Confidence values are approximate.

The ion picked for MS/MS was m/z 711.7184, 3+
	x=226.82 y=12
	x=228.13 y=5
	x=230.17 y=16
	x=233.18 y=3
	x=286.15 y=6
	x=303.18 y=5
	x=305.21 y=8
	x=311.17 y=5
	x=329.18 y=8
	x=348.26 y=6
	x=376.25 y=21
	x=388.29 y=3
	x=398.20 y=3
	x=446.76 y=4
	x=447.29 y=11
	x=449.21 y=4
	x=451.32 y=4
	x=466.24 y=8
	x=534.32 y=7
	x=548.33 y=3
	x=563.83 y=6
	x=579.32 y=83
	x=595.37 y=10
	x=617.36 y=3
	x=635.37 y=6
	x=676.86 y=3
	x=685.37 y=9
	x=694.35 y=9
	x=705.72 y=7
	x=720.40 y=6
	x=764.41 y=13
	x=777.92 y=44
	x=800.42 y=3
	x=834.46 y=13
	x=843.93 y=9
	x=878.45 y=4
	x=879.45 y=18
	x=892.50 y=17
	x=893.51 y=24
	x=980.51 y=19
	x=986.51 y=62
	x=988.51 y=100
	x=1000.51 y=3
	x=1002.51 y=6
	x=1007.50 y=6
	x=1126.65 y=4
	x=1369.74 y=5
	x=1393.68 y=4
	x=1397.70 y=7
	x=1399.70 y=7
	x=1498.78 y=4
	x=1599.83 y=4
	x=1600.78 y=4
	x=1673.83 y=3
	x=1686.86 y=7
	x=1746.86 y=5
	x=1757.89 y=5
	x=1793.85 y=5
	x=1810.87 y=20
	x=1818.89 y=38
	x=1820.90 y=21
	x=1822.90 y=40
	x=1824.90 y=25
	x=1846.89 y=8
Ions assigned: y2 = 303.18; y3 = 466.24; y4 = 579.32; y5 = 694.35; y6 = 1126.65; y6²⁺ = 563.83; y8 = 1369.74; y8²⁺ = 685.37; y9 = 1498.78; y10 = 1599.83; y10²⁺ = 800.42; y11 = 1686.86; y11²⁺ = 843.93; y12 = 1757.89; y12²⁺ = 879.45; b1 = 376.25; b2 = 447.29; b3 = 534.32; b4 = 635.37; b5 = 764.41; b6 = 878.45; b7 = 1007.50; b8²⁺ = 720.40; b9²⁺ = 777.92; b10²⁺ = 834.46; y2-NH3 = 286.15; y3-NH3 = 449.21; y8-NH3²⁺ = 676.86; b4-H2O = 617.36; a1 = 348.26; parent-H2O³⁺ = 705.72; int(K[TMTpro]D) = 548.33; cleaved tag = 305.21
Call: [TMTpro]-AASTENEK[TMTpro]DLYQR
Certainty: firm
Formula: C79[13C]14H151N21[15N]4O31
Calculated monoisotopic mass: 2132.1359 Da
Share of listed intensity explained: 42%
Precursor neutral mass: 2132.133 Da
Residues the ladder does not order: Q12-R13

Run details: Enzymatic digestion was performed using trypsin. Instrument | Orbitrap Fusion Lumos.